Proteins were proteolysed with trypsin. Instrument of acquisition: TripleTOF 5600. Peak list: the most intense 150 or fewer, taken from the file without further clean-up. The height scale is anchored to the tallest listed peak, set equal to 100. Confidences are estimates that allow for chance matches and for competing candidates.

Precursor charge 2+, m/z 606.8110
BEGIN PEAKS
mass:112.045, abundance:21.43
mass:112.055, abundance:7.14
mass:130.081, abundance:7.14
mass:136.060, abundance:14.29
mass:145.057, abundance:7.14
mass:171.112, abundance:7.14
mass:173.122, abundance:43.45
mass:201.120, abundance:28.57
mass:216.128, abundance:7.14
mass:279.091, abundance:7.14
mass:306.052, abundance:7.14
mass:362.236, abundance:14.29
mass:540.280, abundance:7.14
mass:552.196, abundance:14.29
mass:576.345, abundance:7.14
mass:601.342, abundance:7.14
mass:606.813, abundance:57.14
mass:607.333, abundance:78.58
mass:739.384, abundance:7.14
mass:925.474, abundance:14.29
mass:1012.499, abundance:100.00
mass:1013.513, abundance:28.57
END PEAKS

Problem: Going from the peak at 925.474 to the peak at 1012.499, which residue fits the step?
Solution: That is a gap of 87.025, so it matches serine (S) (residue mass 87.032).

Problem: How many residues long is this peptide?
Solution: A total of 11 residues.

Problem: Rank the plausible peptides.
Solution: SISGEYDVSKK
Reliability: almost certain, 99%
Alternative assignments: none close

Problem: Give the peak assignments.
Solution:
| m/z | ion |
|---|---|
| 201.120 | b(2) |
| 362.236 | y(3) |
| 576.345 | y(5) |
| 739.384 | y(6) |
| 925.474 | y(8) |
| 1012.499 | y(9) |

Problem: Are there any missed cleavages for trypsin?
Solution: Number missed: 1, directly after K10.